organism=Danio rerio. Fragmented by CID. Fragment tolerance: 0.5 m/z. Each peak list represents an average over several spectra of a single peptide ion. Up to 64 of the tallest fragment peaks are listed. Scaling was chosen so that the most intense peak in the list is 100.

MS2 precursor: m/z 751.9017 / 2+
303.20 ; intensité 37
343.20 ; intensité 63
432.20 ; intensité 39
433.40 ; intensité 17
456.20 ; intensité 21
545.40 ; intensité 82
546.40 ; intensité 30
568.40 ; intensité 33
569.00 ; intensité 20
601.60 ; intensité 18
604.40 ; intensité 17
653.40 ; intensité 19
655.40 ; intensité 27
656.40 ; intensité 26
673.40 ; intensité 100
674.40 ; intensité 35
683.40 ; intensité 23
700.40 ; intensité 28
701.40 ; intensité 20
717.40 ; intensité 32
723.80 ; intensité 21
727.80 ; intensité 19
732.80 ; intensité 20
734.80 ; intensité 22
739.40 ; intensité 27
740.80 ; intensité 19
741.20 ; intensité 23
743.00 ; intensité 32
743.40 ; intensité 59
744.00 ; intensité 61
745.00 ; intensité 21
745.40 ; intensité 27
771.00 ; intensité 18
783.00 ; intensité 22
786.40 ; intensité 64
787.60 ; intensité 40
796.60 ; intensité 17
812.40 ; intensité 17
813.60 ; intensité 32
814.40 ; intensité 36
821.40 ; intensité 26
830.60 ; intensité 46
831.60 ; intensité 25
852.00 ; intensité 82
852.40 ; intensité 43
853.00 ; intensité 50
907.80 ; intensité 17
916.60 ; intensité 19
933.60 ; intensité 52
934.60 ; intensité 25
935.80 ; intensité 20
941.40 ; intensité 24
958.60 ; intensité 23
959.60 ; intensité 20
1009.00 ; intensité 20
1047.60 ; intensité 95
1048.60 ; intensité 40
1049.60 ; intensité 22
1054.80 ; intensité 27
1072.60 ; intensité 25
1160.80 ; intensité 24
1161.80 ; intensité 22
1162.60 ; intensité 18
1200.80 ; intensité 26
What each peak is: y2 = 303.20, b3 = 343.20, y3 = 432.20, b4 = 456.20, y4 = 545.40, y4 isotope = 546.40, y5-H2O = 655.40, y5 = 673.40, y5 isotope = 674.40, b6-NH3 = 700.40, b6 = 717.40, precursor-H2O++ = 743.00, y6 = 786.40, y6 isotope = 787.60, b7-H2O = 812.40, b7 = 830.60, b7 isotope = 831.60, y7 = 933.60, y7 isotope = 934.60, b8 = 958.60, y8 = 1047.60, y8 isotope = 1048.60, y9 = 1160.80, y9 isotope = 1161.80, b10 = 1200.80
Best candidate: NDLLNFIQLEQR - 0.99
Molecular formula: C66H107N19O21
Bonds covered: 8 of 11